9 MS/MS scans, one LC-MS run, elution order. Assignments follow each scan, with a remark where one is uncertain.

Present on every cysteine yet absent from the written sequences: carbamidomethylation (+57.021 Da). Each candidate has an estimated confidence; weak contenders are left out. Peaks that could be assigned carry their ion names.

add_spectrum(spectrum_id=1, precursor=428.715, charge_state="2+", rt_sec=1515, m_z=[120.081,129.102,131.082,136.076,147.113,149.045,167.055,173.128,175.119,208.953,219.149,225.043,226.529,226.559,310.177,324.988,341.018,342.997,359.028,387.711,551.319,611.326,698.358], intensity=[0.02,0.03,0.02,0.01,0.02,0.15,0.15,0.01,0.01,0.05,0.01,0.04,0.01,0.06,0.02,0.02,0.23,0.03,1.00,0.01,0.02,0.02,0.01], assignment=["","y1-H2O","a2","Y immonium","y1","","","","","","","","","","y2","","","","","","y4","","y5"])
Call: GTM(+15.99)LQYK, probability 90%
Molecular formula: C37H61N9O12S; Monoisotopic mass: 855.4160 Da

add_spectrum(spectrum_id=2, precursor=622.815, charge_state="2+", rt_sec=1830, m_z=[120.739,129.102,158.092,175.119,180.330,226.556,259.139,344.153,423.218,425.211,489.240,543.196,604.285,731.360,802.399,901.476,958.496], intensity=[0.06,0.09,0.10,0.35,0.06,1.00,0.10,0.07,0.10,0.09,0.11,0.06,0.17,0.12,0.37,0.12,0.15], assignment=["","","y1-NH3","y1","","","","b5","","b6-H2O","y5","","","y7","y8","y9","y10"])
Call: AGASGVAELGEAGR, probability 90%
Molecular formula: C50H85N17O20; Monoisotopic mass: 1243.6157 Da

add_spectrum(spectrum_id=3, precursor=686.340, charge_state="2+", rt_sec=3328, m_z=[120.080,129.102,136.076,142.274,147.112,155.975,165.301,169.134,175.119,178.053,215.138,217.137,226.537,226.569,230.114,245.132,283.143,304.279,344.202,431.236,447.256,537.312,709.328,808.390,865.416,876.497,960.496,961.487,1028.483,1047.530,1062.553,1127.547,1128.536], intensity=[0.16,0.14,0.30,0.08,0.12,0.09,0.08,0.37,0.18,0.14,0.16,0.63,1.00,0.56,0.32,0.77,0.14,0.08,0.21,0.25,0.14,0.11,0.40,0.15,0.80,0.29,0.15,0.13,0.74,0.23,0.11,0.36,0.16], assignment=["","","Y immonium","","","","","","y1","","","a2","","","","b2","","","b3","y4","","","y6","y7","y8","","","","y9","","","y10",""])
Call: LMVYGVYDNAAR, probability 99%
Molecular formula: C61H94N16O18S; Monoisotopic mass: 1370.6653 Da

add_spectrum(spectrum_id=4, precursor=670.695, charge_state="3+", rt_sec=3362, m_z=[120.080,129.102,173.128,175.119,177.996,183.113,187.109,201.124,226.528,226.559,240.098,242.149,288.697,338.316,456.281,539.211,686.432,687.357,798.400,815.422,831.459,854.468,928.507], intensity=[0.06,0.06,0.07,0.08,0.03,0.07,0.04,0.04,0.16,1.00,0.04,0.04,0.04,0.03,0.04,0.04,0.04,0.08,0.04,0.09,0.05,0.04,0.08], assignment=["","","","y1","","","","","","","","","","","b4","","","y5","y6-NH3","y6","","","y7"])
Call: QTLLQEQQLLQQQQQR, probability 90%
Molecular formula: C84H144N28O29; Monoisotopic mass: 2009.0654 Da

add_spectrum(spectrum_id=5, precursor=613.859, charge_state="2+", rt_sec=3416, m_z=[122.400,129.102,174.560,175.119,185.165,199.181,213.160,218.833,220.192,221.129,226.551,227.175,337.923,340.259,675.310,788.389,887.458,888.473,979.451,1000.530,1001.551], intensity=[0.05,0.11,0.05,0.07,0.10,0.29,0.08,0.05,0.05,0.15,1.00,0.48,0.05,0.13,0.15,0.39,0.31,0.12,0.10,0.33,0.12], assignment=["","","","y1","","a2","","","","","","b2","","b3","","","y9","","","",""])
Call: LLLEGPTATGVR, probability 90%
Molecular formula: C54H95N15O17; Monoisotopic mass: 1225.7030 Da

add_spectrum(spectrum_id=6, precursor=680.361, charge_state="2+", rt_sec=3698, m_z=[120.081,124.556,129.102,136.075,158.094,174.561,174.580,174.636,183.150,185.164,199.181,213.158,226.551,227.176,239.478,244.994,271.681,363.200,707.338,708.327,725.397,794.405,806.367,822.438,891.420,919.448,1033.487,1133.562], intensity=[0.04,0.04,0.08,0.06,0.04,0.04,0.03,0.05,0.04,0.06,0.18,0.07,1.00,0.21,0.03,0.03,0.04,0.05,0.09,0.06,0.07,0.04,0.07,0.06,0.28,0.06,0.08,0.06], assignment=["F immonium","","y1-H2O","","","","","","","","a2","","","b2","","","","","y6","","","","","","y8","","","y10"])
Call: LILEPSPFSDNK, probability 45% or IILEPSPFSDNK, probability 45%

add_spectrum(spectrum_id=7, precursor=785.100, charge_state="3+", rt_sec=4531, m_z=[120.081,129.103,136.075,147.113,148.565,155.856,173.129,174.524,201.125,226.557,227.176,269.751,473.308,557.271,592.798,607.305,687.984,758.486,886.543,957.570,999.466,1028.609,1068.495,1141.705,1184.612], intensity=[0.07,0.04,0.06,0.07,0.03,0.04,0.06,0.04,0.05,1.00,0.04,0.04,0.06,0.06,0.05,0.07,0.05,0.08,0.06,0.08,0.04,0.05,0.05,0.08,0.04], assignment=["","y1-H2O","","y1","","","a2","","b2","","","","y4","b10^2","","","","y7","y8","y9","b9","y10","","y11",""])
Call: ISGQDVRDQNVLAAQTIANIVK, probability 90%
Molecular formula: C100H173N31O34; Monoisotopic mass: 2352.2761 Da

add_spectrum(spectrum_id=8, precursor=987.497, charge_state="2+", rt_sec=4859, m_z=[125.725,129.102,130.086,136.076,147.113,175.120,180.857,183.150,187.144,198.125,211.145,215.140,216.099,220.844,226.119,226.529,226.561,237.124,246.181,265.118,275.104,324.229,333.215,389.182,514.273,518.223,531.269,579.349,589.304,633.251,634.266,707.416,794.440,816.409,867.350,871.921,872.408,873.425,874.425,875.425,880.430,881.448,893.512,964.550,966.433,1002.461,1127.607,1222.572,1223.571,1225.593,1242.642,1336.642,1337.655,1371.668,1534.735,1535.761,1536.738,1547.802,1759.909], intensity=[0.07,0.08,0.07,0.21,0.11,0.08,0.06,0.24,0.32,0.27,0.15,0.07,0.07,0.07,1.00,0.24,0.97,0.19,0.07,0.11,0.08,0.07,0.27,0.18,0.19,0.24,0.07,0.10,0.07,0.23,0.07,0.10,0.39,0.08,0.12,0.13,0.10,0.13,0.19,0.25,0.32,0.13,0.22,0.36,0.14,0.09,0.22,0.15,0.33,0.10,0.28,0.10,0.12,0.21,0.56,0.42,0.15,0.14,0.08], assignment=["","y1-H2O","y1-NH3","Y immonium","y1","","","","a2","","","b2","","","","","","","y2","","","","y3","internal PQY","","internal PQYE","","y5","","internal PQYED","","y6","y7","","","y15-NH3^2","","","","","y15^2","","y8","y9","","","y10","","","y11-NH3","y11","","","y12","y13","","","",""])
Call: TIPQYEDYAVSQFVSVK, probability 99%
Molecular formula: C91H136N20O29; Monoisotopic mass: 1972.9782 Da

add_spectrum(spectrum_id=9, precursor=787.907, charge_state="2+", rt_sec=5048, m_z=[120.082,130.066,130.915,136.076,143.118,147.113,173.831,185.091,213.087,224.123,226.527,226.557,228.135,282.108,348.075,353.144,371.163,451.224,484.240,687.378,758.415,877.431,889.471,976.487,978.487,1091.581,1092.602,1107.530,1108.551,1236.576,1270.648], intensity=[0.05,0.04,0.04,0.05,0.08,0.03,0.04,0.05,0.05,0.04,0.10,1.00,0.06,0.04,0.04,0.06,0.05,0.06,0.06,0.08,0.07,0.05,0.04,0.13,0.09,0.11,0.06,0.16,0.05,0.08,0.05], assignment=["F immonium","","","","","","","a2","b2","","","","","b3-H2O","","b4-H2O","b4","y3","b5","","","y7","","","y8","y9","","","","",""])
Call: DPSAIITTPIDFER, probability 90%
Molecular formula: C70H111N17O24; Monoisotopic mass: 1573.7988 Da

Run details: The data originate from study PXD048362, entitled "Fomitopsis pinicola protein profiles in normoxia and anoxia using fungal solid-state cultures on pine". The sample was sourced from Fomitopsis pinicola. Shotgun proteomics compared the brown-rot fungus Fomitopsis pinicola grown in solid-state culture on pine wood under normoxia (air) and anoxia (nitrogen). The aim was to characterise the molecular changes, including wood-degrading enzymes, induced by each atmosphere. Proteins were subjected to digestion with trypsin. Measured on Orbitrap Exploris 480.